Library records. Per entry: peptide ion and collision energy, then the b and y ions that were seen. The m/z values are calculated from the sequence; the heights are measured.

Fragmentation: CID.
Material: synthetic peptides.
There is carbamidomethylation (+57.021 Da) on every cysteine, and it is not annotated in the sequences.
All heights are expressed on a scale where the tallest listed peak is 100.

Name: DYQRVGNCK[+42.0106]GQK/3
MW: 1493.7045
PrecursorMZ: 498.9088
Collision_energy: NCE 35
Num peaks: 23
147.113 1 y(1)
251.653 7 y(4) 2+
275.171 1 y(2)
279.098 17 b(2)
282.132 3 b(4) 2+
332.193 13 y(3)
360.177 4 b(6) 2+
388.690 7 y(6) 2+
407.156 3 b(3)
417.199 8 b(7) 2+
466.735 7 y(8) 2+
544.785 28 y(9) 2+
563.257 4 b(4)
582.267 4 b(9) 2+
608.814 100 y(10) 2+
610.777 3 b(10) 2+
662.329 8 y(5)
674.807 11 b(11) 2+
690.346 2 y(11) 2+
719.347 2 b(6)
776.372 4 y(6)
833.390 8 b(7)
932.462 1 y(8)

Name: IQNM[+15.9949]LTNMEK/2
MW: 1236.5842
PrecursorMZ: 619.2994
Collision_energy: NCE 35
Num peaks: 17
242.150 27 b(2)
276.155 6 y(2)
311.647 1 y(5) 2+
356.193 4 b(3)
407.196 7 y(3)
441.707 4 y(7) 2+
498.728 10 y(8) 2+
503.228 9 b(4)
521.239 22 y(4)
562.757 19 y(9) 2+
717.360 4 b(6)
735.371 15 y(6)
831.403 3 b(7)
882.406 13 y(7)
962.443 18 b(8)
996.449 100 y(8)
1091.486 9 b(9)

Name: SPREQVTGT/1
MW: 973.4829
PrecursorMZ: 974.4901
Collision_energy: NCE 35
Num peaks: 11
341.193 6 b(3)
377.203 2 y(4)
470.236 18 b(4)
505.262 2 y(5)
598.294 14 b(5)
634.304 3 y(6)
697.363 9 b(6)
790.405 100 y(7)
798.410 7 b(7)
855.432 26 b(8)
887.458 12 y(8)

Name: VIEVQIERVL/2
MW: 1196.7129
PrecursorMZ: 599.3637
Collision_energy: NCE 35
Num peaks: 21
213.160 7 b(2)
231.170 7 y(2)
342.202 11 b(3)
379.232 1 y(6) 2+
387.271 16 y(3)
428.766 4 y(7) 2+
441.271 16 b(4)
484.282 100 b(8) 2+
493.287 14 y(8) 2+
516.314 25 y(4)
533.816 74 b(9) 2+
549.830 11 y(9) 2+
569.329 21 b(5)
629.398 17 y(5)
682.413 16 b(6)
757.457 22 y(6)
811.456 12 b(7)
856.525 16 y(7)
967.557 37 b(8)
985.568 15 y(8)
1066.625 15 b(9)

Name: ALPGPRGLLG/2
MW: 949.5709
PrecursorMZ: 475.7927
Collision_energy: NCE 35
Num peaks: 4
185.128 2 b(2)
383.732 100 y(8) 2+
438.277 6 b(9) 2+
766.457 7 y(8)

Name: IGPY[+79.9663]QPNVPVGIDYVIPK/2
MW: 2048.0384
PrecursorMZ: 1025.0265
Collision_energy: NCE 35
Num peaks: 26
357.250 3 y(3)
456.318 1 y(4)
511.195 2 b(4)
619.381 8 y(5)
639.254 14 b(5)
705.903 1 y(13) 2+
734.408 6 y(6)
847.492 2 y(7)
850.349 5 b(7)
904.514 14 y(8)
939.974 19 y(16) 2+
949.418 52 b(8)
968.484 6 y(17) 2+
1003.582 3 y(9)
1100.635 100 y(10)
1145.539 10 b(10)
1199.703 7 y(11)
1202.561 2 b(11)
1313.746 2 y(12)
1315.645 6 b(12)
1410.799 58 y(13)
1430.672 11 b(13)
1538.858 2 y(14)
1593.735 2 b(14)
1692.803 8 b(15)
1805.887 29 b(16)

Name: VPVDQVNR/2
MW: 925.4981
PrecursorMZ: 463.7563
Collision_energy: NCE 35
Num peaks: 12
197.128 6 b(2)
289.162 2 y(2)
296.197 2 b(3)
365.696 2 y(6) 2+
388.230 3 y(3)
411.224 3 b(4)
414.222 100 y(7) 2+
516.289 6 y(4)
539.282 1 b(5)
631.316 17 y(5)
730.384 18 y(6)
827.437 5 y(7)

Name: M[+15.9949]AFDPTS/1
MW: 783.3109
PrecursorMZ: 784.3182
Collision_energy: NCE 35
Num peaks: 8
304.150 20 y(3)
366.148 11 b(3)
419.177 18 y(4)
481.175 100 b(4)
566.246 12 y(5)
578.228 7 b(5)
637.283 2 y(6)
679.276 45 b(6)

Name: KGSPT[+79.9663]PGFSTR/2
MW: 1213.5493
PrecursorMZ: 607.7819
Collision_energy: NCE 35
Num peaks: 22
186.124 2 b(2)
273.156 3 b(3)
276.167 1 y(2)
363.199 3 y(3)
370.208 3 b(4)
423.181 3 y(7) 2+
470.202 2 b(9) 2+
471.708 4 y(8) 2+
510.267 2 y(4)
515.224 6 y(9) 2+
520.726 2 b(10) 2+
543.734 4 y(10) 2+
551.223 25 b(5)
567.289 10 y(5)
664.341 100 y(6)
705.297 1 b(7)
845.355 1 y(7)
852.365 2 b(8)
942.408 8 y(8)
1029.440 2 y(9)
1040.445 1 b(10)
1086.462 3 y(10)